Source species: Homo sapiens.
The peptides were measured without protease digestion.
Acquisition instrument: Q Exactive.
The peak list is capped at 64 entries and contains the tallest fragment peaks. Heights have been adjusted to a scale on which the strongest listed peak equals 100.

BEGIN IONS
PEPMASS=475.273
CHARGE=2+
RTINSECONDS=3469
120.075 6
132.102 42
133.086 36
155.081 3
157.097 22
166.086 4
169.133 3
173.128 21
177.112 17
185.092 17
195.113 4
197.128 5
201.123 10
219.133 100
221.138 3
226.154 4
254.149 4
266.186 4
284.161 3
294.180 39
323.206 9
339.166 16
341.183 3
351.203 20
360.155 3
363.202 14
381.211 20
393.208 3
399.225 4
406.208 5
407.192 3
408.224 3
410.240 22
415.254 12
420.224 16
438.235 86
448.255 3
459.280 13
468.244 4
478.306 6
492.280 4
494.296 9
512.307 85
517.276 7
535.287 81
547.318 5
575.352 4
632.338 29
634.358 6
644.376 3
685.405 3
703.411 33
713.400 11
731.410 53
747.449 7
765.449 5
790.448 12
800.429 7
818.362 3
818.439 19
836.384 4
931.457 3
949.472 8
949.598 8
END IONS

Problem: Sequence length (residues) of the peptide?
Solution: It contains 10 residues.

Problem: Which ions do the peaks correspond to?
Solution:
m/z 132.10: y1
m/z 219.13: y2
m/z 415.25: y4
m/z 512.31: y5
m/z 765.45: y8
m/z 185.09: b2
m/z 339.17: b4
m/z 438.24: b5
m/z 535.29: b6
m/z 632.34: b7
m/z 731.41: b8
m/z 818.44: b9
m/z 201.12: y2-H2O
m/z 494.30: y5-H2O
m/z 420.22: b5-H2O
m/z 517.28: b6-H2O
m/z 713.40: b8-H2O
m/z 800.43: b9-H2O
m/z 157.10: a2
m/z 254.15: a3
m/z 410.24: a5
m/z 703.41: a8
m/z 790.45: a9
m/z 155.08: internal PG
m/z 169.13: internal VP-CO
m/z 195.11: internal PP
m/z 197.13: internal VP
m/z 284.16: internal PVS
m/z 294.18: internal VPP
m/z 351.20: internal PPGV
m/z 381.21: internal PPVS
m/z 448.26: internal PPGVP

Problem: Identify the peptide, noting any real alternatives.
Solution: SPPGVPPVSL
Confidence in the match: almost certain

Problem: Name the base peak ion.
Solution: m/z 219.133, ion y2, the last 2 residues (SL), charge 1+.